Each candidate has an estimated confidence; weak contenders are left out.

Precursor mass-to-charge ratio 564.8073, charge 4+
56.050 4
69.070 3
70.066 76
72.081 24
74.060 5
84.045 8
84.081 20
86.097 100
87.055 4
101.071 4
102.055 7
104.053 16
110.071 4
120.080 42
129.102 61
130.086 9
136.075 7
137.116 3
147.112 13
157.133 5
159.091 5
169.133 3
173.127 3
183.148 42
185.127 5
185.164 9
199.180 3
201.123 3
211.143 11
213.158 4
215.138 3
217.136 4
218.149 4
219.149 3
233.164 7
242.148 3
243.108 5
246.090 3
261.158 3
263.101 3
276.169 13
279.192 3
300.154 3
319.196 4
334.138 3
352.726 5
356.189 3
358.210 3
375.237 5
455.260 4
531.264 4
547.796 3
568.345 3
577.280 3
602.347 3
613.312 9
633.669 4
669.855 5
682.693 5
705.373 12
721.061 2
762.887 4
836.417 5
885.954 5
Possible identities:
  PIFKVFDAIMNFKKEETAK (confident, 99%)
Elemental formula: C106H166N24O28S
Calculated mass: 2255.2024 Da
Explained intensity: 86%
Bond coverage: 13 of 18
From protein: Elongation factor 2 (EEF2, P13639)
Protein positions: 296-314
Observed mass: 2255.200 Da
Residues whose order the peaks leave open: P1-I2, D7-A8, N11-K13
What each peak is: imm(L/I) = 86.097, imm(P) = 70.066, y1-H2O = 129.102, imm(F) = 120.080, a2 = 183.148, imm(V) = 72.081, imm(K-NH3) = 84.081, imm(M) = 104.053, y1 = 147.112, internal-FK = 276.169, y6 = 705.373, b2 = 211.143, y10 2+ = 613.312, y1-NH3 = 130.086, imm(E-H2O) = 84.045, imm(E) = 102.055, internal-IF-CO = 233.164, internal-AI-CO = 157.133, y14 2+ = 836.417, y1 2+ = 74.060, y17 3+ = 682.693, y15 2+ = 885.954, internal-FKV = 375.237, y11 2+ = 669.855, internal-AI = 185.127, y13 2+ = 762.887, y3 = 319.196, y2 = 218.149, imm(N) = 87.055, y16 3+ = 633.669, y2-NH3 = 201.123, internal-FDA = 334.138, internal-FD = 263.101, internal-MN = 246.090, y5 = 577.280, y9 2+ = 547.796, b5-NH3 = 568.345, b3 = 358.210, internal-DAI = 300.154, internal-IF = 261.158

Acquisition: Species: Homo sapiens. Sample details: strain: U2OS; material: cells; extract: cytosolic fraction; method: SILAC labelling, Q Exactive. Fragmentation used: HCD.